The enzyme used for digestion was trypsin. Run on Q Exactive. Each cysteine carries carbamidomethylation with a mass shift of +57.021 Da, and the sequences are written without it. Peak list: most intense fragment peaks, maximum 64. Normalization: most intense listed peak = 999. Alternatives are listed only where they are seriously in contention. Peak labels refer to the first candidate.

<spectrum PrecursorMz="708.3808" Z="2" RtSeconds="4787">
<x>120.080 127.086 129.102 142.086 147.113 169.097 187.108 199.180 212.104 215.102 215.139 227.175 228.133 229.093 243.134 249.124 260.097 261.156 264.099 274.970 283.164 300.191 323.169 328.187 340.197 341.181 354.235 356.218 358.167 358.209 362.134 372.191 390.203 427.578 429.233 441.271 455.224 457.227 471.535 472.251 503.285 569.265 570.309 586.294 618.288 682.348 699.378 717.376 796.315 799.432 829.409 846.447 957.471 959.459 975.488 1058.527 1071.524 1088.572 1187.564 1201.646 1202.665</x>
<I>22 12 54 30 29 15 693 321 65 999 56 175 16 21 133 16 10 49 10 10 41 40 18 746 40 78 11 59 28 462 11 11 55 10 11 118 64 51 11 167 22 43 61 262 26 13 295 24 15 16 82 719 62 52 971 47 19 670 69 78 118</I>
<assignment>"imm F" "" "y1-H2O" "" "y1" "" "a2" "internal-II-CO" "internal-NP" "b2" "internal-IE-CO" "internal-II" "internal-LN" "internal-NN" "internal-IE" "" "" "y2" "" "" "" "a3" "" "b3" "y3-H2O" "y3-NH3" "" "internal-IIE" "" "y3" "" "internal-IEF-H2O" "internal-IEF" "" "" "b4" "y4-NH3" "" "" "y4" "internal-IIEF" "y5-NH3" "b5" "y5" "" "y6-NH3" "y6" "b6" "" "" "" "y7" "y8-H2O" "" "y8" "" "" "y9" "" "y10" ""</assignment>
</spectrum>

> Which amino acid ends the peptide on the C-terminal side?
Lysine, K.

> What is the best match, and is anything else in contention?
{"DVIIEFLNNPNK": 0.99}

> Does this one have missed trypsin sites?
The peptide contains none.